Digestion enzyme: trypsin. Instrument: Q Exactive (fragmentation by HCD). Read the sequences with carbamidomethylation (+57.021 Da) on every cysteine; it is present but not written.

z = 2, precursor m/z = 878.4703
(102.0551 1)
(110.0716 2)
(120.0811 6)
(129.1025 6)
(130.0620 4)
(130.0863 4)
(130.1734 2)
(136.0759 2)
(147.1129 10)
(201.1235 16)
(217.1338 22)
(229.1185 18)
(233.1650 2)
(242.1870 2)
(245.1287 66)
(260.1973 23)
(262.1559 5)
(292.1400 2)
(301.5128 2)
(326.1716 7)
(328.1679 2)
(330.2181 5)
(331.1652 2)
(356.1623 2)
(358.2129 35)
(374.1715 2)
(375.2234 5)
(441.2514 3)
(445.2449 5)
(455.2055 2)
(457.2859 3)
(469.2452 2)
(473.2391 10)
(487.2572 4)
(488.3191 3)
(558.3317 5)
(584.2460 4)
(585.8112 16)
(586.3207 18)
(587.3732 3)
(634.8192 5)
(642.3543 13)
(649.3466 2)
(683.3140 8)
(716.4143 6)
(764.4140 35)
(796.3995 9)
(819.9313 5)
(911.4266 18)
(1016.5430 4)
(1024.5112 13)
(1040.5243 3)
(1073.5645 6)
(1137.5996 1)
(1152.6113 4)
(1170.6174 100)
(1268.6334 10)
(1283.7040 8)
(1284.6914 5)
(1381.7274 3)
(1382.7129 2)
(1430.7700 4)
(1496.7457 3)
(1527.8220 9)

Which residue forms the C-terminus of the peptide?
It is lysine (K).

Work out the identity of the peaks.
147.11 = y1 +K, 260.20 = y2 +L, 375.22 = y3 +D, 587.37 = y5 +VL, 716.41 = y6 +E, 1016.54 = y8 +HY, 1073.56 = y9 +G, 1170.62 = y10 +P, 585.81 = y10(2+), 1283.70 = y11 +L, 642.35 = y11(2+), 1430.77 = y12 +F, 1527.82 = y13 +P, 764.41 = y13(2+), 229.12 = b2 +VE, 326.17 = b3 +P, 473.24 = b4 +F, 586.32 = b5 +L, 1040.52 = b9, 1268.63 = b11 +EV, 634.82 = b11(2+), 1381.73 = b12 +L, 1496.75 = b13 +D, 129.10 = y1-18, 130.09 = y1-17, 242.19 = y2-18, 1152.61 = y10-18, 819.93 = y14-18(2+), 201.12 = a2, 445.24 = a4, 558.33 = a5, 217.13 = int PF-28, 245.13 = int PF, 292.14 = int PGH, 356.16 = int EPF-18, 358.21 = int PFL, 374.17 = int EPF, 455.21 = int PGHY, 487.26 = int EPFL, 584.25 = int PGHYE, 649.35 = int PFLPGH, 683.31 = int PGHYEV, 102.06 = immonium E, 110.07 = immonium H, 120.08 = immonium F, 136.08 = immonium Y

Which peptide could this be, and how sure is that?
VEPFLPGHYEVLDLK (99%)